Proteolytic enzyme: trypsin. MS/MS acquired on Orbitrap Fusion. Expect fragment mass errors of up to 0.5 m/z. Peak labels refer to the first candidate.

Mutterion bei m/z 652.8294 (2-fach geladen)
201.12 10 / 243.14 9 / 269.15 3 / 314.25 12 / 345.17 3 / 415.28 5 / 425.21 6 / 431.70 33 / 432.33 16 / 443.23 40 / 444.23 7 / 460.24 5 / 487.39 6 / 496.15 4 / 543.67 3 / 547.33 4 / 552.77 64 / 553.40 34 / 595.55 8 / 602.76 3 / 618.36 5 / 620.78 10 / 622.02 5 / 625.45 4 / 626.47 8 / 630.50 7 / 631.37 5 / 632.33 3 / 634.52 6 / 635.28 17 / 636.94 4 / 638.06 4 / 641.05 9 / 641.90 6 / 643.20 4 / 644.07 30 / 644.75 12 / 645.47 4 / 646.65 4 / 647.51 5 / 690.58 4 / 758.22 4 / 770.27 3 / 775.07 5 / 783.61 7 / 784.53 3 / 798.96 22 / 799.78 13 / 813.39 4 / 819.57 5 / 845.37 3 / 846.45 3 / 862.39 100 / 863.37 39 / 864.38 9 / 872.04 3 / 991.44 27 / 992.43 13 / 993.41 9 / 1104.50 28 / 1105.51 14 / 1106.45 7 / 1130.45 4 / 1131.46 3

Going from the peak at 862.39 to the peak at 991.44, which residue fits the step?
The gap comes to 129.05. The residue that fits is glutamate (E), residue mass 129.04.

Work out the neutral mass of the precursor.
Neutral mass: 1303.644 Da; formula: (m/z − 1.00728) × 2.

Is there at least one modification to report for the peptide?
Yes, the peptide carries oxidation on M6.

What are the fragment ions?
201.12 = b_2 | 314.25 = b_3 | 345.17 = y_3 | 415.28 = a_4 | 425.21 = b_4-H2O | 431.70 = y_8^2 | 443.23 = b_4 | 444.23 = b_4 isotope | 460.24 = y_4 | 547.33 = y_5 | 552.77 = y_10^2 | 618.36 = y_6 | 644.07 = precursor-H2O^2 | 758.22 = b_7 | 862.39 = y_8 | 863.37 = y_8 isotope | 991.44 = y_9 | 992.43 = y_9 isotope | 1104.50 = y_10 | 1105.51 = y_10 isotope | 1130.45 = b_11 | 1131.46 = b_11 isotope

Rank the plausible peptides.
TVIEPM(ox)ASDGLR (firm)

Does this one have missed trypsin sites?
None.